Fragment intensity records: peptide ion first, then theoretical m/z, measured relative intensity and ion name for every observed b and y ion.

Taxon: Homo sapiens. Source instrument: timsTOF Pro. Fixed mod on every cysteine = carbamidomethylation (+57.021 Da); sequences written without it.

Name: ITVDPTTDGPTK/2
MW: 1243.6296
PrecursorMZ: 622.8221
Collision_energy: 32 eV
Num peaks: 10
248.16 92 y2
402.23 70 y4
429.23 66 b4
517.26 100 y5
618.31 60 y6
719.36 54 y7
816.41 64 y8
931.44 71 y9
1030.51 91 y10
1131.55 58 y11

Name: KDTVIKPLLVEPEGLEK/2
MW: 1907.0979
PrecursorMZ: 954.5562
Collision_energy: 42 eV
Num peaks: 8
444.25 90 b4
557.33 31 b5
672.36 60 y6
685.42 100 b6
782.48 89 b7
1107.71 17 b10
1223.69 72 y11
1351.78 43 y12

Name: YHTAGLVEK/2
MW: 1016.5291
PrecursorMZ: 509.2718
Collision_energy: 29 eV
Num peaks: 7
276.16 98 y2
301.13 93 b2
402.18 95 b3
530.24 100 b5
616.37 36 y6
643.32 86 b6
717.41 78 y7

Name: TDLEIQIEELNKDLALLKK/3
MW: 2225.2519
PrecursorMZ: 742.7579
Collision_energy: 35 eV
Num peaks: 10
275.21 27 y2
388.29 30 y3
459.21 44 b4
763.96 25 y13(2+)
800.52 16 y7
827.99 37 y14(2+)
884.53 100 y15(2+)
949.05 34 y16(2+)
1005.60 31 y17(2+)
1155.75 25 y10

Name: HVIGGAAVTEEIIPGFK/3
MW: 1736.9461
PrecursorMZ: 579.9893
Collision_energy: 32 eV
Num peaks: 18
237.13 55 b2
303.67 27 b7(2+)
350.22 45 b3
351.20 5 y3
403.73 56 b9(2+)
448.26 100 y4
464.26 56 b5
535.30 65 b6
561.34 58 y5
602.33 50 y11(2+)
606.34 32 b7
674.42 36 y6
705.40 86 b8
803.47 48 y7
806.45 38 b9
932.51 63 y8
935.49 22 b10
1033.56 38 y9

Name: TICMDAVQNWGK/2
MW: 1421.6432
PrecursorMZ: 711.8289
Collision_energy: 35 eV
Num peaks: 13
215.14 42 b2
375.17 27 b3
390.21 100 y3
504.26 29 y4
632.32 45 y5
692.27 33 b6
731.38 36 y6
802.42 33 y7
917.45 79 y8
919.40 20 b8
1033.44 29 b9
1048.49 56 y9
1208.52 29 y10

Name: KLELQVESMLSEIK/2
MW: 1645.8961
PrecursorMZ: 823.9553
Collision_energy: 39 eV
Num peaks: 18
242.19 58 b2
260.20 92 y2
389.24 61 y3
476.27 64 y4
484.31 100 b4
589.36 87 y5
612.37 62 b5
711.44 73 b6
720.40 77 y6
807.43 62 y7
840.48 34 b7
927.51 42 b8
936.47 66 y8
1035.54 55 y9
1058.56 41 b9
1163.60 59 y10
1171.64 42 b10
1276.68 41 y11